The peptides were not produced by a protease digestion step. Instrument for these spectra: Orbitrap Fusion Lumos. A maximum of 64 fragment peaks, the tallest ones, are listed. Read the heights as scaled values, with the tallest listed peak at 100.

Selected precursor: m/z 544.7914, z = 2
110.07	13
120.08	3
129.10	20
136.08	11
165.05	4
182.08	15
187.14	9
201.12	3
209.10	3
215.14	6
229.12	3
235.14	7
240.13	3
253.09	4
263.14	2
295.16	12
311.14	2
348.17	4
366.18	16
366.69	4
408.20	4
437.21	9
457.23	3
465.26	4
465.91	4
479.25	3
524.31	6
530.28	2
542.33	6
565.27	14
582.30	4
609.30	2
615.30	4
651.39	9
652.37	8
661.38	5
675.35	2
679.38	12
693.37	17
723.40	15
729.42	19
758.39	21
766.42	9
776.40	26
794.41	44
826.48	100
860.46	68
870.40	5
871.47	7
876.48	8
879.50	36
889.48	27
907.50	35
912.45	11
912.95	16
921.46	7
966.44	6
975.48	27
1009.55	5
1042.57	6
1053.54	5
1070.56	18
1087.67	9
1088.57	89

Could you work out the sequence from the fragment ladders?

Precursor m/z 544.7914, charge 2+, neutral mass 1087.568 Da.

y series, C-terminal end first, starting from the mass of water plus a proton (19.018):
y1 182.08: +163.06 = Y
y2 295.16: +113.08 = L/I
y4 524.31: +229.15 = a mass that would fit K + T
y5 652.37: +128.06 = Q
y6 723.40: +71.03 = A
y7 860.46: +137.06 = H
y8 975.48: +115.02 = D
Mass difference, last y ion to MH+: 113.10 = L/I

Reading the b ions from the N-terminus, with a proton (1.007) as the start:
b2 229.12: +228.11 = a mass that would fit D + L/I, or E + V, or M + P
b3 366.18: +137.06 = H
b4 437.21: +71.03 = A
b5 565.27: +128.06 = Q
b6 693.37: +128.10 = K
b7 794.41: +101.04 = T
b8 907.50: +113.09 = L/I
The whole peptide (MH+ - H2O) lies 163.06 above the last b ion, matching Y

The peptide comes out as LDHAQKTLY, calculated mass 1087.566 Da. Caveat: nothing in these steps tells L from I.

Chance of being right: 0.99
Labelled peaks: H immonium (110.07), Y immonium (136.08), y1 (182.08), int TL-28 (187.14), a2 (201.12), int HA (209.10), int TL (215.14), b2 (229.12), int DH (253.09), y2 (295.16), b3-18 (348.17), b3 (366.18), b4 (437.21), int HAQK (465.26), y8-18^2 (479.25), y4 (524.31), b5 (565.27), y5 (652.37), b6-18 (675.35), b6 (693.37), y6 (723.40), a7 (766.42), b7-18 (776.40), b7 (794.41), y7 (860.46), a8 (879.50), b8-18 (889.48), b8 (907.50), y8 (975.48), precursor (1088.57)